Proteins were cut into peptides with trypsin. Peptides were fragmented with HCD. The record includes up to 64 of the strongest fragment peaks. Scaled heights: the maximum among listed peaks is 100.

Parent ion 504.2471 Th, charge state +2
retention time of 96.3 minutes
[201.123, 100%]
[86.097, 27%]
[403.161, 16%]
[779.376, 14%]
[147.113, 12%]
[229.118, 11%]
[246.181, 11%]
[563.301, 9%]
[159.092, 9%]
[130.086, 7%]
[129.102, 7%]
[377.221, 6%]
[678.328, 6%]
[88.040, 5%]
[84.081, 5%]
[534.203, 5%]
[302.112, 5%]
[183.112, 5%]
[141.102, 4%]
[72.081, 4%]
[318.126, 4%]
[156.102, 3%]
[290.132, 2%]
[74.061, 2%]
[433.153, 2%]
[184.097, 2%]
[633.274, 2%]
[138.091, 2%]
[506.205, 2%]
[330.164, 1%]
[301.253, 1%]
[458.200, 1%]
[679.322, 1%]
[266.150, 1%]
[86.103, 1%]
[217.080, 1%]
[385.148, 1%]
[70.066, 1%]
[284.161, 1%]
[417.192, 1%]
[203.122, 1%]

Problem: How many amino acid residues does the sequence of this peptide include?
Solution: 8 residues in total.

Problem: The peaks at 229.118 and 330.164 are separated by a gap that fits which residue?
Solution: Gap: 101.046 | Match: threonine (T) | Residue mass: 101.048

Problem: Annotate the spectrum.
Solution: 72.081 = imm. V, 74.061 = imm. T, 84.081 = imm. K-NH3, 86.097 = imm. L/I, 88.040 = a1, 129.102 = y1-H2O, 130.086 = y1-NH3, 147.113 = y1, 159.092 = imm. W, 201.123 = a2, 217.080 = TD internal, 229.118 = b2, 246.181 = y2, 290.132 = WM-CO internal, 302.112 = DW internal, 318.126 = WM internal, 330.164 = b3, 377.221 = y3, 385.148 = TDW-H2O internal, 403.161 = TDW internal, 417.192 = WMV internal, 433.153 = DWM internal, 534.203 = TDWM internal, 563.301 = y4, 678.328 = y5, 779.376 = y6

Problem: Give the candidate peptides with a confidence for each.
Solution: DLTDWMVK (99%)